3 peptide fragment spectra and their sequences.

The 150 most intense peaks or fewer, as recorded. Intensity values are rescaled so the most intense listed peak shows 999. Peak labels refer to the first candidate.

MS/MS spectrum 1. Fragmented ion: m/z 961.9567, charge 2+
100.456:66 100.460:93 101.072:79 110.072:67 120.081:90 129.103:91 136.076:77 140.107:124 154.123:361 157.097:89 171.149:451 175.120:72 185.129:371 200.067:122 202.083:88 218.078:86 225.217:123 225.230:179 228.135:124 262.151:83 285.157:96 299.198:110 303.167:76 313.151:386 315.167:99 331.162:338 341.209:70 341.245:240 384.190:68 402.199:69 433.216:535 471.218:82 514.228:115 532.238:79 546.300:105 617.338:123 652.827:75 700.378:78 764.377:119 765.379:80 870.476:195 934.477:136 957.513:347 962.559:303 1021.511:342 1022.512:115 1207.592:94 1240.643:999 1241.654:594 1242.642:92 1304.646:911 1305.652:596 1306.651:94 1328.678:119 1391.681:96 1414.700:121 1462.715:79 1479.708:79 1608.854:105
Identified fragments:
175.120,y1
262.151,y2
433.216,y4
546.300,y5
617.338,y6
764.377,y7
934.477,y9
1021.511,y10
1207.592,y11
1304.646,y12
652.827,y12++
1391.681,y13
218.078,b2
331.162,b3
532.238,b5
700.378,y7-CH4SO
870.476,y9-CH4SO
957.513,y10-CH4SO
1240.643,y12-CH4SO
200.067,b2-H2O
313.151,b3-H2O
514.228,b5-H2O
303.167,a3
185.129,internal-AL
202.083,internal-NS
228.135,internal-LN
285.157,internal-LGN
315.167,internal-SLN
402.199,internal-SLNS
765.379,y7 isotope
1022.512,y10 isotope
1241.654,y12-CH4SO isotope
1305.652,y12 isotope
1306.651,y12 2nd isotope
Leading candidate: [Carbamyl]-SSLNSSPWSGLM[Oxidation]ALGNSR - 85%; or none of these - 15%

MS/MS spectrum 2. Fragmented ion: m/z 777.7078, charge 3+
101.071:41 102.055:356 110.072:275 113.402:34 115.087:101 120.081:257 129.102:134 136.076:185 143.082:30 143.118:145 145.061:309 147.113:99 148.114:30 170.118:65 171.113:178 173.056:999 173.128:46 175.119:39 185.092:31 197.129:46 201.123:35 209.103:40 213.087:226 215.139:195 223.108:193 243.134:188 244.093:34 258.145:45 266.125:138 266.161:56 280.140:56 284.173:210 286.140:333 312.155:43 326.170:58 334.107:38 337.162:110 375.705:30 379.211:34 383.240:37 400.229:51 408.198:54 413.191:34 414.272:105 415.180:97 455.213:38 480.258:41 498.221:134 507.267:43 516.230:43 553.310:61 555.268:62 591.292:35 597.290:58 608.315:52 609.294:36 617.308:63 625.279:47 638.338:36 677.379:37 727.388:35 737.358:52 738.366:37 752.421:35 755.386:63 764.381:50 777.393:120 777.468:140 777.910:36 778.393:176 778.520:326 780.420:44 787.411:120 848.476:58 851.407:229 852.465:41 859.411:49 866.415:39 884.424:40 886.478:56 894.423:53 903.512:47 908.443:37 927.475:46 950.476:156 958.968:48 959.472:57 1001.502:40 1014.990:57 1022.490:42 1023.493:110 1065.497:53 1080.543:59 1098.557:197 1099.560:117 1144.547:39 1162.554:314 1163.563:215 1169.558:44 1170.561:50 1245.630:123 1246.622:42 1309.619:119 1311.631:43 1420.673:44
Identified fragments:
147.113,y1
284.173,y2
383.240,y3
617.308,y5
764.381,y6
851.407,y7
950.476,y8
1065.497,y9
1162.554,y10
1309.619,y11
908.443,y16++
958.968,y17++
1023.493,y18++
173.056,b1
286.140,b2
415.180,b3
516.230,b4
894.423,b8
1022.490,b9
1169.558,b10
129.102,y1-H2O
266.161,y2-H2O
553.310,y5-CH4SO
787.411,y7-CH4SO
886.478,y8-CH4SO
1001.502,y9-CH4SO
1098.557,y10-CH4SO
1144.547,y10-H2O
1245.630,y11-CH4SO
498.221,b4-H2O
597.290,b5-H2O
145.061,a1
258.145,a2
115.087,internal-AA-CO
143.082,internal-AA
143.118,internal-VA-CO
171.113,internal-VA
173.128,internal-TV-CO
185.092,internal-PD-CO
201.123,internal-TV
209.103,internal-AH
213.087,internal-PD
215.139,internal-LE-CO
243.134,internal-LE
266.125,internal-HQ
280.140,internal-AAH
312.155,internal-PDV
337.162,internal-AHQ
379.211,internal-VAAH
408.198,internal-AAHQ
413.191,internal-HQF
101.071,imm Q
102.055,imm E
110.072,imm H
120.081,imm F
959.472,y17++ isotope
1099.560,y10-CH4SO isotope
1163.563,y10 isotope
1170.561,b10 isotope
Leading candidate: [Carbamyl]-ELETVAAHQFPDVSFSM[Oxidation]VHK - 90%

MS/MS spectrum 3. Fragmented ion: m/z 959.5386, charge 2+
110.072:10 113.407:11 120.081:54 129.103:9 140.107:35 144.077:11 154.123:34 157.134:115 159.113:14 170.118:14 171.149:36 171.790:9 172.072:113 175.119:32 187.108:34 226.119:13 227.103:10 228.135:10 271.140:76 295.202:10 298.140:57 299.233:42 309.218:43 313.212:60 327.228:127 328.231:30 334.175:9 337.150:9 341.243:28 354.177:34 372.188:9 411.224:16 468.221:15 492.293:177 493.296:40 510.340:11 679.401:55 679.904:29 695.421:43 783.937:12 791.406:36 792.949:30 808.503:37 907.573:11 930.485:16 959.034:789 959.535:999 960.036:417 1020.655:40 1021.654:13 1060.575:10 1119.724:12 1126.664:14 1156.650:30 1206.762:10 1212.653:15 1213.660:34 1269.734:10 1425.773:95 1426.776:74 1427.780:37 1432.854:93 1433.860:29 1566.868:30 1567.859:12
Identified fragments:
510.340,y4
695.421,y6
808.503,y7
907.573,y8
1020.655,y9
1119.724,y10
1206.762,y11
1432.854,y13
172.072,b1
271.140,b2
372.188,b3
129.103,y1-H2O
354.177,b3-H2O
468.221,b4-H2O
144.077,a1
492.293,internal-QHIL
110.072,imm H
493.296,internal-QHIL isotope
1021.654,y9 isotope
1433.860,y13 isotope
Leading candidate: [Carbamyl]-QVTNPESVLVIGQHILK - 90%

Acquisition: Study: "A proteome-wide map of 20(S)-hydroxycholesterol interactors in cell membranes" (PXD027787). Origin (species): Mus musculus. A biotinylated, photoreactive chemoproteomics probe mimicking the osteogenic oxysterol 20(S)-hydroxycholesterol was used to map its protein interactors in membranes of living mouse fibroblasts. Probe pulldowns with competition by 20(S)-hydroxycholesterol and related sterols were quantified by TMT multiplexing or label-free analysis. Biotinylated probe pulldowns from NIH3T3 cell lysates; on-bead reduction, alkylation and trypsin digestion; C18 stage-tip desalting; TMT6/TMT10 labelling or label-free; Orbitrap Eclipse with real-time search and Q Exactive HF. Digestion was done with trypsin. Fragment ions were generated by HCD.